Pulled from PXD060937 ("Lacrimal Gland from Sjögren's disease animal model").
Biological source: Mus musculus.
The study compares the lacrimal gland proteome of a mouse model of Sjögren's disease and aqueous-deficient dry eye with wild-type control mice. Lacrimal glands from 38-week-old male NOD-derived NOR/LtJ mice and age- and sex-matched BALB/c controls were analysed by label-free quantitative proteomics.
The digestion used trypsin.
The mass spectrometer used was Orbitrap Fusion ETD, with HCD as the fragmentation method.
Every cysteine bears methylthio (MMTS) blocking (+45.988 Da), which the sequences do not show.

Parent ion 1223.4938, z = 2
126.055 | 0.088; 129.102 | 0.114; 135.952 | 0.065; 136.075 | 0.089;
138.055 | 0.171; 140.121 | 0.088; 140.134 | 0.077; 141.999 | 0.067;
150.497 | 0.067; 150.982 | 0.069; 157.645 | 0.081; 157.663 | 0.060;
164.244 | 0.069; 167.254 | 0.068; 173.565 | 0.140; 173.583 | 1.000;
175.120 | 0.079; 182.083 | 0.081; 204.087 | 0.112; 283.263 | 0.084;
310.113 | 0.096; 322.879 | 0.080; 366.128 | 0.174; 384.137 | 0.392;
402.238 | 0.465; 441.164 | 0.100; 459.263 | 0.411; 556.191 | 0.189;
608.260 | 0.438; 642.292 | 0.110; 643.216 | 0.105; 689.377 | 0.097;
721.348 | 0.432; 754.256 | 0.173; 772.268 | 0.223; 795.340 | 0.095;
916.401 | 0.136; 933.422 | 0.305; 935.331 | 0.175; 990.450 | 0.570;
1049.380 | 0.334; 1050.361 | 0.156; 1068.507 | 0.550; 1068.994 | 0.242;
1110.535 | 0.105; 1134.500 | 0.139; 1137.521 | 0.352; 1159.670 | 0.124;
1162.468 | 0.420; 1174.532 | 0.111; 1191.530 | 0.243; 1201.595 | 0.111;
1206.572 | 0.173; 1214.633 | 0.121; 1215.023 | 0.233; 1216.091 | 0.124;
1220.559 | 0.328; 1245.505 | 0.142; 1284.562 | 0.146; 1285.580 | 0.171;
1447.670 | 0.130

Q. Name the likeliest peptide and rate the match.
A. DMHGDSEYNIM(+15.99)FGPDICGPGTK (firm)

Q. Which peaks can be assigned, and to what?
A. 129.102 y1-18 | 136.075 Y immonium | 366.128 b3-18 | 384.137 b3 | 402.238 y4 | 441.164 b4 | 459.263 y5 | 556.191 b5 | 608.260 y6 | 643.216 b6 | 721.348 y7 | 754.256 b7-18 | 772.268 b7 | 916.401 y9-17 | 933.422 y9 | 935.331 b8 | 990.450 y10 | 1049.380 b9 | 1137.521 y11 | 1162.468 b10 | 1220.559 y12-64 | 1245.505 b11-64 | 1284.562 y12

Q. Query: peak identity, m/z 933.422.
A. You are looking at y9 at m/z 933.422, which corresponds to the last 9 residues (PDICGPGTK), charge 1+.

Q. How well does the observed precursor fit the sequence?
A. The error is -0.6 ppm, given a calculated m/z of 1223.4945.